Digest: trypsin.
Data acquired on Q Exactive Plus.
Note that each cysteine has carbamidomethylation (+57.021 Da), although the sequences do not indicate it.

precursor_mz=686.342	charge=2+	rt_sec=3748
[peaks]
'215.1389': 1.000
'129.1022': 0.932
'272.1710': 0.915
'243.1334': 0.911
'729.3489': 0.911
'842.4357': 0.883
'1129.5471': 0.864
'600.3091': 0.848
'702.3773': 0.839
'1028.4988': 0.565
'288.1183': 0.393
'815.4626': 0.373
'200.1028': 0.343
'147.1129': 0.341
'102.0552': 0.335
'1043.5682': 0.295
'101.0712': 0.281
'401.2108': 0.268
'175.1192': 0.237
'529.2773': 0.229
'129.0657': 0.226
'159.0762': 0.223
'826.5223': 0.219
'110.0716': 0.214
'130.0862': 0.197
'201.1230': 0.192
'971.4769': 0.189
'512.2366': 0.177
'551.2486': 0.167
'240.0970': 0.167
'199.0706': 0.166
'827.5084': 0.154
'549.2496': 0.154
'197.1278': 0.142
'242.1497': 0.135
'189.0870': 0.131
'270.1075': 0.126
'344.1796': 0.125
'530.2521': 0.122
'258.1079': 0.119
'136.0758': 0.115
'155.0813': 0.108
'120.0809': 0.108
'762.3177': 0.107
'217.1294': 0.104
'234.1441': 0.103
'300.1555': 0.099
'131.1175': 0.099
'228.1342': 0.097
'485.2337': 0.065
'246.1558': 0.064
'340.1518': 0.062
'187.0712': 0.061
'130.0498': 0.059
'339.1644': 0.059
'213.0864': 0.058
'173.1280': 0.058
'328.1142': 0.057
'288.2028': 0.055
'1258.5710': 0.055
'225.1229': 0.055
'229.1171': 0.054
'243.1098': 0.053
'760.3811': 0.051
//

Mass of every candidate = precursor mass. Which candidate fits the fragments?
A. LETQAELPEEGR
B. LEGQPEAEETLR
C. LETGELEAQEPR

Which one? C, LETGELEAQEPR.

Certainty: very high, 99%
Ions assigned:
mz,ion
101.0712,imm(Q)
102.0552,imm(E)
159.0762,internal-TG
175.1192,y1
187.0712,internal-GE
200.1028,internal-AQ
215.1389,a2
225.1229,b2-H2O
240.0970,internal-QE-H2O
243.1334,b2
258.1079,internal-QE
270.1075,internal-ETG-H2O
272.1710,y2
288.1183,internal-ETG
300.1555,internal-GEL
344.1796,b3
401.2108,b4
512.2366,b5-H2O
529.2773,y4
530.2521,b5
600.3091,y5
729.3489,y6
842.4357,y7
971.4769,b9
1028.4988,y9
1129.5471,y10
1258.5710,y11